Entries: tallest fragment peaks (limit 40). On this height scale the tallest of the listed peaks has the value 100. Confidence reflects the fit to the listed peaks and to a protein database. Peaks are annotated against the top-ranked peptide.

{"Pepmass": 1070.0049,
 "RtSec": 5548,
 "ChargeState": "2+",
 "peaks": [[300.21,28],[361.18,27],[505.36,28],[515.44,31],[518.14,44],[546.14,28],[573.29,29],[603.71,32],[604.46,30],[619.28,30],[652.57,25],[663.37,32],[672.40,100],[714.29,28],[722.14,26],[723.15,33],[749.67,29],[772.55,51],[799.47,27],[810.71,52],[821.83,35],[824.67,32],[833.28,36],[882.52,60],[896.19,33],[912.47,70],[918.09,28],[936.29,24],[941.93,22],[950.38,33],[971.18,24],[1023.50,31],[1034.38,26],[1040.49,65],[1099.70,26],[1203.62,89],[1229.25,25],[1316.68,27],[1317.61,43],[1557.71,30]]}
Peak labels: 672.40 [y6], 1203.62 [y11], 1040.49 [y10], 882.52 [y8], 619.28 [b5], 505.36 [b4], 1316.68 [y12], 1099.70 [b9], 936.29 [b8]
Proposed peptide: DPYENGFLYGTPLPQDQGK
Est. probability: 90%
Chemical formula: C97H139N23O32
Calculated monoisotopic mass: 2137.9956 Da
Precursor error: -0.2 ppm
Share of listed intensity explained: 31%
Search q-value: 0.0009
Protein match: Alpha-sarcoglycan (sgca, A0ACD6B6U3)
Protein's organism: Danio rerio
Measured neutral mass: 2137.995 Da

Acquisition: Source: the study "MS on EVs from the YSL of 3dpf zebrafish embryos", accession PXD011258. The specimen is from Danio rerio. Recorded for this sample: material: extracellular vesicles. Digestion was done with trypsin. Mass spectrometer: LTQ Orbitrap. Fragmentation method: HCD. The fragment scans are low resolution (about ±0.5 m/z).